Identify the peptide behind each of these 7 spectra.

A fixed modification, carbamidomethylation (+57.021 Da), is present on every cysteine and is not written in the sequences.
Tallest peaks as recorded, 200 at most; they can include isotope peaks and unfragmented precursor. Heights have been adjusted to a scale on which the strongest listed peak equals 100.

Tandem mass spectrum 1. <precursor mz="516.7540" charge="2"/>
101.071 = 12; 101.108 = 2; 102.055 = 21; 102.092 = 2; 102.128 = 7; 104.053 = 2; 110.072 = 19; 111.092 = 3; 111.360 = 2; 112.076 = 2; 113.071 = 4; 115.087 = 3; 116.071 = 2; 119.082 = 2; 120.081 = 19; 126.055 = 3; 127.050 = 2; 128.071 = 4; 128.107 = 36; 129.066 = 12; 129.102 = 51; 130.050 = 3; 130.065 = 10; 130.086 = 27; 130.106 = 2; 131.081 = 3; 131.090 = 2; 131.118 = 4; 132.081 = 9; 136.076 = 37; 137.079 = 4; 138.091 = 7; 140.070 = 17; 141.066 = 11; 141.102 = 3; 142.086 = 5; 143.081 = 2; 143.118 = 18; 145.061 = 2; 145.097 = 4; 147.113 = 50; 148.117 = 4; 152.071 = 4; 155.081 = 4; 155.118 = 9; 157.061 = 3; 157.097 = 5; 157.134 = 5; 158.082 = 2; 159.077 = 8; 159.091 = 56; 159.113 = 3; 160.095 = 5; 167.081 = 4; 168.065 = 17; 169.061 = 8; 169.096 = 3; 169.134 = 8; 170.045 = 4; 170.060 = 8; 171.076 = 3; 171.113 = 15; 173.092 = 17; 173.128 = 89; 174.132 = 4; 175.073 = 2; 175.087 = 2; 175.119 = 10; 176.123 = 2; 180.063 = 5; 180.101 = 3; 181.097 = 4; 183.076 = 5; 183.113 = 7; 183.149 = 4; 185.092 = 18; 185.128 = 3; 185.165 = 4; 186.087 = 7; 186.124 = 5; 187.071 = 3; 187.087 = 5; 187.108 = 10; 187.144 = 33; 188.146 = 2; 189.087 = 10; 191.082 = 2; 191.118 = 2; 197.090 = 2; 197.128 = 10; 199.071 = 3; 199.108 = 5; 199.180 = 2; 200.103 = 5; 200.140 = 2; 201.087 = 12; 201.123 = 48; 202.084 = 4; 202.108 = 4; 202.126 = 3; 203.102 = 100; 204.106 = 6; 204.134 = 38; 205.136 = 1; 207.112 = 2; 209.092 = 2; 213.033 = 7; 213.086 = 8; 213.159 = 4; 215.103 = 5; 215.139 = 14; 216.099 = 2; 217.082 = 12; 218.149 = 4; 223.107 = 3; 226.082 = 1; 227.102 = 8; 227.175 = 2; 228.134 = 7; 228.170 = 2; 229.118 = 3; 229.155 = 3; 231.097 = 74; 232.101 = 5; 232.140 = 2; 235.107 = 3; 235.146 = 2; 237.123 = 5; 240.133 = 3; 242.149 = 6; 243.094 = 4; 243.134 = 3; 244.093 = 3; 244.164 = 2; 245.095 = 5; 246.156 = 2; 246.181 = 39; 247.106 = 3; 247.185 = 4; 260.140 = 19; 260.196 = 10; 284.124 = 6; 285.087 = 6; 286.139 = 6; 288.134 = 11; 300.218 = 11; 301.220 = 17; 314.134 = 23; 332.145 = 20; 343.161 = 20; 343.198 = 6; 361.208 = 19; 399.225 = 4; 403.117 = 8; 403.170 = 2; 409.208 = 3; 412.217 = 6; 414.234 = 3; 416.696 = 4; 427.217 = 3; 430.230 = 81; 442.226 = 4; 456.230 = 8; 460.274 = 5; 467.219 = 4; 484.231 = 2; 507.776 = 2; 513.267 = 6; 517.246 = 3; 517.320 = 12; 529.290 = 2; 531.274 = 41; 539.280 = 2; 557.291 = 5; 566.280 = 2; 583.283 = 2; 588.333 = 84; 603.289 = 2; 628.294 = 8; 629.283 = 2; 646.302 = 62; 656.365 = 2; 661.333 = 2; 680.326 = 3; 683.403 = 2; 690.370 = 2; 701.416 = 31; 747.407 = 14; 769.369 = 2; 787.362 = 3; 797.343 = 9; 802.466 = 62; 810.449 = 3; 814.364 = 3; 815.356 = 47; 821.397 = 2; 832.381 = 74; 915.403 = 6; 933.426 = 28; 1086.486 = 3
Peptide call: VTWDTPEGK, 0.99
Marked peaks:
ion	m/z
immonium K	101.108
immonium E	102.055
y1-H2O	129.102
y1-NH3	130.086
y1-NH3 13C	131.090
y1	147.113
y1 13C	148.117
immonium W	159.091
immonium W 13C	160.095
a2	173.128
a2 13C	174.132
b2-H2O	183.113
y2-H2O	186.124
y2-NH3	187.108
b2	201.123
b2 13C	202.126
y2	204.134
y2 13C	205.136
internal PEG	284.124
internal DTP	314.134
y4-H2O	412.217
y7^2	416.696
y4	430.230
y8^2	467.219
y5-H2O	513.267
y5	531.274
y6-H2O	628.294
y6-NH3	629.283
y6	646.302
y7-NH3	815.356
y7	832.381
y8	933.426

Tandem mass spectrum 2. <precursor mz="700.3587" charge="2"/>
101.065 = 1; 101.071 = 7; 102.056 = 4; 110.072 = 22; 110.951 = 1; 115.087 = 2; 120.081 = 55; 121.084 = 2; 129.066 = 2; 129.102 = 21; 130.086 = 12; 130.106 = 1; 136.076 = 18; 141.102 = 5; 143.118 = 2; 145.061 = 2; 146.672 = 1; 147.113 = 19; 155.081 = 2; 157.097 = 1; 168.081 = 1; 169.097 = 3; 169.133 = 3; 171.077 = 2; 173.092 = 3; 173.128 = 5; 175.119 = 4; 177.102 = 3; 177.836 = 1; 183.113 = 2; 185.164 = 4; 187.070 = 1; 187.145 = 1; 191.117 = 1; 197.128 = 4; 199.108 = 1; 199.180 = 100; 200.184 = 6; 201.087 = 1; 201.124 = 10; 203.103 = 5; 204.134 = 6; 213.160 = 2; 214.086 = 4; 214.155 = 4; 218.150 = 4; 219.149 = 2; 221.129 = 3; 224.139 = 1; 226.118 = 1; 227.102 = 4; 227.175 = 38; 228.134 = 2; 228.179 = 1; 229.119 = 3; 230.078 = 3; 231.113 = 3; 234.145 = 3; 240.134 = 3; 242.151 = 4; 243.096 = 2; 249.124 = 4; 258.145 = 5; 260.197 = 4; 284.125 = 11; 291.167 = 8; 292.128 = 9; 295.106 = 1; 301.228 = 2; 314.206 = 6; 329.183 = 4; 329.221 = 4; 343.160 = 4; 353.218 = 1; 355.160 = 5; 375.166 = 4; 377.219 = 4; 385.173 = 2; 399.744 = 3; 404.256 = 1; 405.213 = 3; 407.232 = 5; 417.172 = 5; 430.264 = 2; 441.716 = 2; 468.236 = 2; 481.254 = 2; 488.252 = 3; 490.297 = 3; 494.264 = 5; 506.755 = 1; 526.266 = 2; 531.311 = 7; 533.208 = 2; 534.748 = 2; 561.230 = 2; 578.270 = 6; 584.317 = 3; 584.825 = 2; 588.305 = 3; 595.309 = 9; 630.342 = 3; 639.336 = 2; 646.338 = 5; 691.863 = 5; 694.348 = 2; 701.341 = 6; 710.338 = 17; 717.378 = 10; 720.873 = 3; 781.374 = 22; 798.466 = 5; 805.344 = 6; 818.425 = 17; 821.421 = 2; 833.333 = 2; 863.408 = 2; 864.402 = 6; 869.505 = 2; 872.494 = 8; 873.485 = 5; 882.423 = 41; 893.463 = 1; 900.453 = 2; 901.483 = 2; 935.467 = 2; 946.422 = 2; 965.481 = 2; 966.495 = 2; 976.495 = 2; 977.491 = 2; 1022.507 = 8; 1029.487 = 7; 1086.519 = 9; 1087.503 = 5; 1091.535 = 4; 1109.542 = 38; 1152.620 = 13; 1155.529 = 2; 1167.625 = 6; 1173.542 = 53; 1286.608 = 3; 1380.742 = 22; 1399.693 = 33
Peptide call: LLSGFTADTSM[Oxidation]LK, 0.99
Marked peaks:
ion	m/z
immonium F	120.081
immonium F 13C	121.084
y1-H2O	129.102
y1-NH3	130.086
y1-H2O 13C	130.106
internal SG	145.061
y1	147.113
internal TA-H2O	155.081
internal TA	173.092
internal LS-CO	173.128
internal LS-H2O	183.113
internal AD	187.070
a2	199.180
a2 13C	200.184
internal LS	201.124
internal FT-CO	221.129
b2	227.175
b2 13C	228.179
internal FT-H2O	231.113
internal LSG-H2O	240.134
internal FT	249.124
internal LSG	258.145
y2	260.197
internal SGF	292.128
b3	314.206
b4-H2O	353.218
internal LSGF	405.213
y3	407.232
y4-CH4SO	430.264
y8^2	441.716
y4	494.264
y5-CH4SO	531.311
y10-H2O^2	534.748
y11-H2O^2	578.270
y5	595.309
y6-CH4SO	646.338
y6	710.338
y7-CH4SO	717.378
y7	781.374
y8-CH4SO	818.425
y8-H2O	864.402
y8	882.423
y10-CH4SO	1022.507
y9	1029.487
y10	1086.519
y11-CH4SO	1109.542
y11-H2O	1155.529
y11	1173.542

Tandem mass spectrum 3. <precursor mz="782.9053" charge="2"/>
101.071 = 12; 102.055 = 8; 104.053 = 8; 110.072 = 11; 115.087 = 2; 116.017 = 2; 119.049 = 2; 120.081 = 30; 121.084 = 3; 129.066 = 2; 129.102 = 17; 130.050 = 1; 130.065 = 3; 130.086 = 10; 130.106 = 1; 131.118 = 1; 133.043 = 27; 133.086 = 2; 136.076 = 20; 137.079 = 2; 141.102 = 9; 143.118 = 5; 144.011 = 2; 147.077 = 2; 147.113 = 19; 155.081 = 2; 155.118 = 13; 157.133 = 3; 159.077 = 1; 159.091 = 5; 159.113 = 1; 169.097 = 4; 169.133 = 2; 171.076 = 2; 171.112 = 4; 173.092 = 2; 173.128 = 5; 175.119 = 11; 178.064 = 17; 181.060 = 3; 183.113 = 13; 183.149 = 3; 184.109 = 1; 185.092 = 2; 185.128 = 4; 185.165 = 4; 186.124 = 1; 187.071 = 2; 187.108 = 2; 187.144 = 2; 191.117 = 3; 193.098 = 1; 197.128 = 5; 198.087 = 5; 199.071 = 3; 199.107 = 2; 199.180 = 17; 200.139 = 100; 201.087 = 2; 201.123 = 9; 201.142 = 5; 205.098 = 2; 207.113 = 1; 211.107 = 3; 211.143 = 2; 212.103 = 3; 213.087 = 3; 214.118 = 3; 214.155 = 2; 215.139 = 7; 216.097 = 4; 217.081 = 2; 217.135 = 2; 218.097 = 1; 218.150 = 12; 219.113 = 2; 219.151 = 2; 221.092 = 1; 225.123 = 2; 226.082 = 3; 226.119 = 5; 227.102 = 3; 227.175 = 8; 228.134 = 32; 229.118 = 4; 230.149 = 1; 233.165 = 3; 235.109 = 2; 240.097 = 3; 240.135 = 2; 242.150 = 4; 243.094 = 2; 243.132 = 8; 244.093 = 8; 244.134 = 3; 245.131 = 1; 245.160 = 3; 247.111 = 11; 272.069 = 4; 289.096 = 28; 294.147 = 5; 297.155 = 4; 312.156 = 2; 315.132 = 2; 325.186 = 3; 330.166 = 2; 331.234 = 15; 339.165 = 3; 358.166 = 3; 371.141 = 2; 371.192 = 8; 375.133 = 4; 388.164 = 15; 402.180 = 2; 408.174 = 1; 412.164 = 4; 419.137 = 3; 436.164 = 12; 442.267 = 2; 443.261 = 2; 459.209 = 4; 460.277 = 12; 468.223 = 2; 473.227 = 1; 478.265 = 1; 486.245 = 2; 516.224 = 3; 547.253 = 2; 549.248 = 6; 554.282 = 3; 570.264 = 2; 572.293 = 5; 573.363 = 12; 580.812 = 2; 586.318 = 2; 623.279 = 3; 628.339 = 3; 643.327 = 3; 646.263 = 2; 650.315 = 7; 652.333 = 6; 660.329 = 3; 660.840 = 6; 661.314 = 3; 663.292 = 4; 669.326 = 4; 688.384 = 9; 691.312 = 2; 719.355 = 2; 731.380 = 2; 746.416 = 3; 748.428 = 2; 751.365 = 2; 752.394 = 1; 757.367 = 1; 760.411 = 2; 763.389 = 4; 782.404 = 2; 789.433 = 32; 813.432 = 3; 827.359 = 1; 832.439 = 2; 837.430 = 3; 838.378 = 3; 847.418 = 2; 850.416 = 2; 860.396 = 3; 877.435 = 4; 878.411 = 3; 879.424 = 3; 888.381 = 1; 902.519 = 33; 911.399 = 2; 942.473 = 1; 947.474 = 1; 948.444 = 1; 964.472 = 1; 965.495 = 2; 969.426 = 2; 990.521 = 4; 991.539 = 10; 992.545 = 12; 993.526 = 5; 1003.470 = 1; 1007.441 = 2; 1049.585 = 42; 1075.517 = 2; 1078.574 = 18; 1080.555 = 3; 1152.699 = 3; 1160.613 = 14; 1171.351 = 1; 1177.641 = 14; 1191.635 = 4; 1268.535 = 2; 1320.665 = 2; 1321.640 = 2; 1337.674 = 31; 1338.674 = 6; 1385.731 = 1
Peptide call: NICQFLTDIELAK, 0.99
Marked peaks:
ion	m/z
immonium Q	101.071
immonium E	102.055
immonium F	120.081
immonium F 13C	121.084
y1-H2O	129.102
y1-NH3	130.086
immonium C(cam)	133.043
y1	147.113
internal LA-CO	157.133
internal LA	185.128
internal LT-CO	187.144
internal LT-H2O	197.128
internal TD-H2O	199.071
a2	200.139
y2-NH3	201.123
a2 13C	201.142
b2-NH3	211.107
internal LT	215.139
internal TD	217.081
y2	218.150
y2 13C	219.151
internal IE-H2O	225.123
b2	228.134
internal DI	229.118
internal IE	243.132
internal IE 13C	244.134
internal CQ	289.096
internal LTD-H2O	312.156
internal LTD	330.166
y3	331.234
b3-NH3	371.141
b3	388.164
internal ICQ	402.180
internal CQF	436.164
y4-H2O	442.267
internal TDIE	459.209
y4	460.277
b4	516.224
internal ICQF	549.248
y5	573.363
y10-NH3^2	580.812
b5-NH3	646.263
b5	663.292
y6	688.384
y7	789.433
b7-NH3	860.396
y8	902.519
y9	1049.585
y10-NH3	1160.613
y10	1177.641
y11	1337.674
y11 13C	1338.674

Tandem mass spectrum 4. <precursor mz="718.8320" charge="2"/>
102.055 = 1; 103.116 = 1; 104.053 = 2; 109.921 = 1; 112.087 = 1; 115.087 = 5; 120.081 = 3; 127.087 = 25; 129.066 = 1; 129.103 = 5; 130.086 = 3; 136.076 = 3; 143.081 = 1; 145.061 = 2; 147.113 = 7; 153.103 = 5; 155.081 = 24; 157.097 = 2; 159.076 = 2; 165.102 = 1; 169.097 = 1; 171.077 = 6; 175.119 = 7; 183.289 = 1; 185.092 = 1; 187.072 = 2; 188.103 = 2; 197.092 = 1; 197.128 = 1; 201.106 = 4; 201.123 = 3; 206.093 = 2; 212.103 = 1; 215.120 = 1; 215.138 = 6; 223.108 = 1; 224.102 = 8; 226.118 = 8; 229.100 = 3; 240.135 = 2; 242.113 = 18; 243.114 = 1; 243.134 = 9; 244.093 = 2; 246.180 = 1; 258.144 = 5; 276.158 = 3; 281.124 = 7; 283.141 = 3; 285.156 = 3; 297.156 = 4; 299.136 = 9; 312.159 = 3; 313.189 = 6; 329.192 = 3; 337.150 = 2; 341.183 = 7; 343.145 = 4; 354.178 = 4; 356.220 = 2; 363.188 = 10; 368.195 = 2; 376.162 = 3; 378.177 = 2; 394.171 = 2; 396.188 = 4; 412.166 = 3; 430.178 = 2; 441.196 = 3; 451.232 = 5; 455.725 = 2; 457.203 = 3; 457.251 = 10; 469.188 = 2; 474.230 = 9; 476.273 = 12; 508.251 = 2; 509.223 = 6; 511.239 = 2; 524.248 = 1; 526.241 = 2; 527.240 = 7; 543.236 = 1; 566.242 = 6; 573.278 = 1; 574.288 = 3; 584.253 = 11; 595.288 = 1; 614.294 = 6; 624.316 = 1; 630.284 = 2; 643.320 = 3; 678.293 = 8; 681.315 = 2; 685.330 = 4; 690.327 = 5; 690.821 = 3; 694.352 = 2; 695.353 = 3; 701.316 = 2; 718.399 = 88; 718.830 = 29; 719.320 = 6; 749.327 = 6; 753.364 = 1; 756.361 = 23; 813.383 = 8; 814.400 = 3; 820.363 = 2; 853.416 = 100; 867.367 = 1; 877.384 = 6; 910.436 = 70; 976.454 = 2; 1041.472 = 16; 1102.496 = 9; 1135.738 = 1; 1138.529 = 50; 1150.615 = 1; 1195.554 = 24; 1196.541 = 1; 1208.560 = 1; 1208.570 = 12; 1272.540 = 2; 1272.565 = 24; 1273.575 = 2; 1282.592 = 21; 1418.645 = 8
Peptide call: GPSGPMGPP[Oxidation]GEQGPR, 0.99
Marked peaks:
ion	m/z
immonium E	102.055
immonium M	104.053
immonium R-NH3	112.087
a2	127.087
internal P[Oxidation]G-CO	143.081
internal SG	145.061
b2	155.081
internal PS-CO	157.097
internal GE-CO	159.076
internal P[Oxidation]G	171.077
y1	175.119
internal PS	185.092
internal GE	187.072
internal PM-CO	201.106
b3-H2O	224.102
internal PM	229.100
b3	242.113
b3 13C	243.114
b4-H2O	281.124
internal QGP	283.141
b4	299.136
y3	329.192
internal GPMG	343.145
a5	368.195
b5-H2O	378.177
b5	396.188
y9^2	455.725
y4	457.251
b6-H2O	509.223
b7-H2O	566.242
b7	584.253
y6	643.320
b8	681.315
y14^2	690.327
parent^2	718.830
y7	756.361
y8	853.416
y9	910.436
y10	1041.472
y11	1138.529
y12	1195.554
y13	1282.592

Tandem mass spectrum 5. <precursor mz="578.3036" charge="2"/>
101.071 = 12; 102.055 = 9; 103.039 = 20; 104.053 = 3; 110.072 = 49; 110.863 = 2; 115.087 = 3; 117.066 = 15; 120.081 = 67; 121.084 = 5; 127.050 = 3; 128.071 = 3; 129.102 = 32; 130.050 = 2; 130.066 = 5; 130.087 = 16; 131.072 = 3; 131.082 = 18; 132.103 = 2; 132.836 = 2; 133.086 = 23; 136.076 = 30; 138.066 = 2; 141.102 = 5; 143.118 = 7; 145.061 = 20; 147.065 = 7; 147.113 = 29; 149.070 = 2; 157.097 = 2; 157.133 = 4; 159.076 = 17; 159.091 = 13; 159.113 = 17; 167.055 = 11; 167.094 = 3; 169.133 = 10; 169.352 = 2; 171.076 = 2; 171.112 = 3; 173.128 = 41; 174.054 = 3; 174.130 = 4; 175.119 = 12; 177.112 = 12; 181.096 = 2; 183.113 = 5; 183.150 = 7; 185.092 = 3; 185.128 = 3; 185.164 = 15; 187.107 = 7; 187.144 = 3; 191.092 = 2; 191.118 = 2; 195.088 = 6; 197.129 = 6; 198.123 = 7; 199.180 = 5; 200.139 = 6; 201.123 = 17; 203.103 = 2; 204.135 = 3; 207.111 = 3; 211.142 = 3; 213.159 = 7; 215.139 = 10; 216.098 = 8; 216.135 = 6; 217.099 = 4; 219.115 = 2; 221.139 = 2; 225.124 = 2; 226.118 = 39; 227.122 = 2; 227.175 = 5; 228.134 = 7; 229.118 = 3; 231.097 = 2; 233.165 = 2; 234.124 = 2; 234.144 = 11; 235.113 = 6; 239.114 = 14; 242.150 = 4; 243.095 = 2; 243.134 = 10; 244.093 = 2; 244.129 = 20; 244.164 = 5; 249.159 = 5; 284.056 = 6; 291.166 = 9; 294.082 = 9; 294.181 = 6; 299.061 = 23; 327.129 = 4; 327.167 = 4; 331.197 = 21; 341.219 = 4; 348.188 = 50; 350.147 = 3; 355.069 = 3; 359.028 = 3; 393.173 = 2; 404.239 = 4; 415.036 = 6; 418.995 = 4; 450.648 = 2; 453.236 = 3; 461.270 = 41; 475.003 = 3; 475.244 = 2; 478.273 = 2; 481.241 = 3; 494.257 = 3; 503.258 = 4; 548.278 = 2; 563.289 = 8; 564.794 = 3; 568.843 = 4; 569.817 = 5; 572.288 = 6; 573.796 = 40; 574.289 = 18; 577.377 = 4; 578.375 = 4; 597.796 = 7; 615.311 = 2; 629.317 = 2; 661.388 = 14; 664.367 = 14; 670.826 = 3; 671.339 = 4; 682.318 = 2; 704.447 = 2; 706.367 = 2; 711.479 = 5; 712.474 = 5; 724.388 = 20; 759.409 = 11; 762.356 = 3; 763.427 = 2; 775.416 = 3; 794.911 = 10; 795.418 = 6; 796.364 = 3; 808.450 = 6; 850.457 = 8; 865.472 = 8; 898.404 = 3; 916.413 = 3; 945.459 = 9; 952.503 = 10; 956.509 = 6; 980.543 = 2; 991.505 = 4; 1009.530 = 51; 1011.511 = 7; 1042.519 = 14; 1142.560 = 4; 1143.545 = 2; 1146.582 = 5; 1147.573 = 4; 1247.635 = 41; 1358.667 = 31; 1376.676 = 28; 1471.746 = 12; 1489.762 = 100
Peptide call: SAFSVGLYPSK, 0.99
Marked peaks:
ion	m/z
immonium F	120.081
immonium F 13C	121.084
y1-H2O	129.102
y1-NH3	130.087
a2	131.082
immonium Y	136.076
y1	147.113
b2	159.076
y2-H2O	216.135
y2	234.144
y3	331.197
b4	393.173
y4	494.257
y6	664.367
y7	763.427
y8	850.457

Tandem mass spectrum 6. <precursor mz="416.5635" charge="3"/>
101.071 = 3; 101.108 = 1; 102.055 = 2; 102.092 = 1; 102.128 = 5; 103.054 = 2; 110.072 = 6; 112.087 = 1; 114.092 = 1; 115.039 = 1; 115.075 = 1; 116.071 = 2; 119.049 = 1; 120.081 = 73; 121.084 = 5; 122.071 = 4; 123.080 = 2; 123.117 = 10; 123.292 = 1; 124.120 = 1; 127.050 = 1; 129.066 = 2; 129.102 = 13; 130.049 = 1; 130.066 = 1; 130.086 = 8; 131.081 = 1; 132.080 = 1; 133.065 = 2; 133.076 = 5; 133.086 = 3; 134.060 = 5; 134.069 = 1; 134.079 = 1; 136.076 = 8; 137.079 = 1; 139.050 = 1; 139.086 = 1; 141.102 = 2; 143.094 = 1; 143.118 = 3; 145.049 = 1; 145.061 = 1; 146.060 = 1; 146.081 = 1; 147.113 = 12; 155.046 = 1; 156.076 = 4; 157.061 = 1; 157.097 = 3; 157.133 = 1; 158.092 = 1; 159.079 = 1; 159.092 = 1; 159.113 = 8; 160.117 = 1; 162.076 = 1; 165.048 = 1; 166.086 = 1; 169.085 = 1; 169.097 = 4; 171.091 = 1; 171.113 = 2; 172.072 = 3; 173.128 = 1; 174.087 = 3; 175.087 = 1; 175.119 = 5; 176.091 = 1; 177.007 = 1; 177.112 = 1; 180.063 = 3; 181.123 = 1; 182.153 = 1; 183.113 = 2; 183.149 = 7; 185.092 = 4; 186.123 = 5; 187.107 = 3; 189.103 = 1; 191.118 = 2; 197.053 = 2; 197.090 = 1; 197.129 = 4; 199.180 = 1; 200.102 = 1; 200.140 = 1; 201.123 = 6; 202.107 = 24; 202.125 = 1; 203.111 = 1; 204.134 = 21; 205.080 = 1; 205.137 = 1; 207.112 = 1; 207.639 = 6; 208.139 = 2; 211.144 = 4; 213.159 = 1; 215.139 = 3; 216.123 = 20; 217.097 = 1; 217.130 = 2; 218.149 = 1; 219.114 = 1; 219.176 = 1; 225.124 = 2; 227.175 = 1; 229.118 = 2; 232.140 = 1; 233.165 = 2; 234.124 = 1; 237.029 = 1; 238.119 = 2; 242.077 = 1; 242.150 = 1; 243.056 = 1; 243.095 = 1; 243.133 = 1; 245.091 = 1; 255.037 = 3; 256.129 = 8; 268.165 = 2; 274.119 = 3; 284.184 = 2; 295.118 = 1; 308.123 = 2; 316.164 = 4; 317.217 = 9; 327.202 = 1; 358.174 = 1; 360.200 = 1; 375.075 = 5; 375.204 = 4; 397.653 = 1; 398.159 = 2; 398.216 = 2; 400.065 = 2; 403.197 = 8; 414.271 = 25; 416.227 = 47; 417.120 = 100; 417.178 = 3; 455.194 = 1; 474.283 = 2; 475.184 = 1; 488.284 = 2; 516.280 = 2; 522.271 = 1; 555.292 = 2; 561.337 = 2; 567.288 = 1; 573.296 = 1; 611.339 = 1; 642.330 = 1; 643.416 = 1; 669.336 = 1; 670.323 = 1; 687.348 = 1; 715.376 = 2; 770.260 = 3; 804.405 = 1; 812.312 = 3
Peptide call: SPAFLGNFPLGK, 0.99
Marked peaks:
ion	m/z
immonium K	101.108
immonium F	120.081
immonium F 13C	121.084
y1-H2O	129.102
y1-NH3	130.086
internal PA-CO	141.102
internal LG-CO	143.118
y1	147.113
a2	157.097
y3^2	159.113
internal PA	169.097
internal LG	171.113
internal GN	172.072
internal PL-CO	183.149
b2	185.092
y2-H2O	186.123
y2-NH3	187.107
internal AF-CO	191.118
y2	204.134
y2 13C	205.137
y4^2	207.639
y4^2 13C	208.139
internal PL	211.144
internal AF	219.114
b3-H2O	238.119
b3	256.129
internal PLG	268.165
internal PAF	316.164
y3	317.217
a4	375.204
b4	403.197
y4	414.271
a5	488.284
b5	516.280
b6-H2O	555.292
y5	561.337
b7-H2O	669.336
b7-NH3	670.323
b7	687.348
y7-NH3	715.376

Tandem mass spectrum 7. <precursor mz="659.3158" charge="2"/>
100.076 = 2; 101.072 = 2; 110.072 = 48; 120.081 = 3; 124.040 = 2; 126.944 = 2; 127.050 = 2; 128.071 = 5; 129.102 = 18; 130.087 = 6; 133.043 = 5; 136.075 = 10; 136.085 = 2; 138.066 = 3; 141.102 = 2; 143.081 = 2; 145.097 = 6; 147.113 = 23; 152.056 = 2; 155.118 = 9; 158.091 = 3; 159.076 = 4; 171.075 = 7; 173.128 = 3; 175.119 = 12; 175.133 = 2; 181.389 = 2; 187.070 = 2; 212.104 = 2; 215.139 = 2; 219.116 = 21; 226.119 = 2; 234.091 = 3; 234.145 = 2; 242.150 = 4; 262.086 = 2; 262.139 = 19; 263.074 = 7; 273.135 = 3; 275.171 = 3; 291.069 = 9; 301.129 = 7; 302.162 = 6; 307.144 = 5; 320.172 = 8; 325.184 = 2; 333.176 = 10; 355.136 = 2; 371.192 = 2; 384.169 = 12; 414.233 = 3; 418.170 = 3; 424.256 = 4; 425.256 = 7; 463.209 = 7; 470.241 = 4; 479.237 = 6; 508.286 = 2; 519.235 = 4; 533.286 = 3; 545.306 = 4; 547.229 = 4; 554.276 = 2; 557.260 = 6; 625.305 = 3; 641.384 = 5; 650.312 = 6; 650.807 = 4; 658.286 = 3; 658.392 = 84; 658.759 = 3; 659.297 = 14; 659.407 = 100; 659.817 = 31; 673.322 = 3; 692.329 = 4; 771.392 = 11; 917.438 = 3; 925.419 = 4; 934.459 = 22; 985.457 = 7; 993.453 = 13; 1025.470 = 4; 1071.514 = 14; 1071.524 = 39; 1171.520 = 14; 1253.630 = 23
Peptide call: M[Oxidation]VHYLTSHADK, 0.99
Marked peaks:
ion	m/z
immonium H	110.072
y1-H2O	129.102
y1-NH3	130.087
immonium Y	136.075
y1	147.113
internal AD-CO	159.076
internal AD	187.070
internal LT	215.139
a2	219.116
y2	262.139
internal HY-CO	273.135
internal HY	301.129
b3-CH4SO	320.172
y3	333.176
b3	384.169
y4	470.241
a4	519.235
b4	547.229
y5	557.260
parent-H2O^2	650.312
parent-H2O^2 13C	650.807
y7	771.392
y8-NH3	917.438
y8	934.459
b8	985.457
y9	1071.524
b10	1171.520

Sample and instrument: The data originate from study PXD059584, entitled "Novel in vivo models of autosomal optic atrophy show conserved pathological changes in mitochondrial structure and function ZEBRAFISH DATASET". Derived from Danio rerio. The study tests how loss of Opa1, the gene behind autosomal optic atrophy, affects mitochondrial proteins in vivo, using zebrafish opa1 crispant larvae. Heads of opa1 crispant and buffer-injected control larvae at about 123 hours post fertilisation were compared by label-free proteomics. Proteolysis was carried out with trypsin. For these measurements the instrument was Q Exactive. These are deconvoluted peaks, so an ion of higher charge, the precursor included, can appear at its 1+ m/z.